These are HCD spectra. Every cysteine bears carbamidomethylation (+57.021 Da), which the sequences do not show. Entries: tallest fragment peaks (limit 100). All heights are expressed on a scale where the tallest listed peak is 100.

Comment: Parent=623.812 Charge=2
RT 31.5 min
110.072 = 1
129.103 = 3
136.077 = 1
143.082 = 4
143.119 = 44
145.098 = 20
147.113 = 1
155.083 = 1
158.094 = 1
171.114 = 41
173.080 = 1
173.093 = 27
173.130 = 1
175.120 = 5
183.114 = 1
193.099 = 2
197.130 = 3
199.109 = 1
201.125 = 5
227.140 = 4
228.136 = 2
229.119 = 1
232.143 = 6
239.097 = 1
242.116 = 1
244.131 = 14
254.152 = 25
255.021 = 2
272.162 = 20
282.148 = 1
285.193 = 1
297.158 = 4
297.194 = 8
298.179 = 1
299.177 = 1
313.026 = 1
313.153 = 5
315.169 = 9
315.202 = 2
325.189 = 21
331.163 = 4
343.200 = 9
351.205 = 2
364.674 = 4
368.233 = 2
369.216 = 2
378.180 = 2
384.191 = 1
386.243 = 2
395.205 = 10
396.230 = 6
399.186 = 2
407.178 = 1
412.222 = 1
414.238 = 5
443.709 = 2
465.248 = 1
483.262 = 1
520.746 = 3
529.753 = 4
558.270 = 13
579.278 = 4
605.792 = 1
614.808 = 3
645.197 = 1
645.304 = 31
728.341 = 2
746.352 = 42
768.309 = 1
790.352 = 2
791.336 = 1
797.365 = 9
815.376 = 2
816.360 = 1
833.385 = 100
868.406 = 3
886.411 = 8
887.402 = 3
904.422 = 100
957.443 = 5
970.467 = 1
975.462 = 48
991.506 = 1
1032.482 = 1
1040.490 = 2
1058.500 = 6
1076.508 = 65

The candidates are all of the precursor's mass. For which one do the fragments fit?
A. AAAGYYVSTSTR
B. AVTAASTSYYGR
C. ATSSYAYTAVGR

B - AVTAASTSYYGR. Compare the matched b and y ions: 2 for A, 14 for B and 3 for C.

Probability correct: 99%
Peak annotations: 136.077 = Y immonium; 143.082 = internal-AA; 143.119 = a_2; 145.098 = internal-TA-CO; 155.083 = internal-TA-H2O; 158.094 = y_1-NH3; 171.114 = b_2; 173.093 = internal-TA; 173.130 = internal-VT-CO; 175.120 = y_1; 183.114 = internal-VT-H2O; 201.125 = internal-VT; 232.143 = y_2; 244.131 = internal-TAA; 254.152 = b_3-H2O; 272.162 = b_3; 315.202 = a_4; 325.189 = b_4-H2O; 331.163 = internal-TAAS; 343.200 = b_4; 364.674 = y_6-H2O^2; 378.180 = y_3-NH3; 386.243 = a_5; 395.205 = y_3; 396.230 = b_5-H2O; 414.238 = b_5; 443.709 = y_8-H2O^2; 483.262 = b_6-H2O; 529.753 = y_10-H2O^2; 558.270 = y_4; 614.808 = precursor-H2O^2; 645.304 = y_5; 728.341 = y_6-H2O; 746.352 = y_6; 815.376 = y_7-H2O; 816.360 = y_7-NH3; 833.385 = y_7; 886.411 = y_8-H2O; 887.402 = y_8-NH3; 904.422 = y_8; 957.443 = y_9-H2O; 975.462 = y_9; 1058.500 = y_10-H2O; 1076.508 = y_10